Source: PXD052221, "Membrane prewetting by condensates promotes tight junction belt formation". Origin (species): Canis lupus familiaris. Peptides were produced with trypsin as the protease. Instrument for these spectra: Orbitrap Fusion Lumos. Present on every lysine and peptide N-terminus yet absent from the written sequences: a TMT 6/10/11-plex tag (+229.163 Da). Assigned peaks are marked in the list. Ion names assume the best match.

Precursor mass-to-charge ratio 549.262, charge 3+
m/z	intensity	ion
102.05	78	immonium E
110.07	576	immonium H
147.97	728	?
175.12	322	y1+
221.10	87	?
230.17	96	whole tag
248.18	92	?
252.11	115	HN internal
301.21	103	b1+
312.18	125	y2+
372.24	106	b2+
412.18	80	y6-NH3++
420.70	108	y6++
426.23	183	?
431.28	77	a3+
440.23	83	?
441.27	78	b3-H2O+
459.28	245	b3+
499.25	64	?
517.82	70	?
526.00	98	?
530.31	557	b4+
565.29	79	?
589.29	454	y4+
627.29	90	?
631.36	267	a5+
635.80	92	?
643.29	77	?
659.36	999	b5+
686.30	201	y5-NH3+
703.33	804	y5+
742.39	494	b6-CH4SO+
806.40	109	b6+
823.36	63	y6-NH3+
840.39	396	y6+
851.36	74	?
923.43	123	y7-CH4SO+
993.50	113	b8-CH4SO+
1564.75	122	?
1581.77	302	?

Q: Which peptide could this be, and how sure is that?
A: {"AASAEM(+15.99)HNYNHR": "confident, 99%"}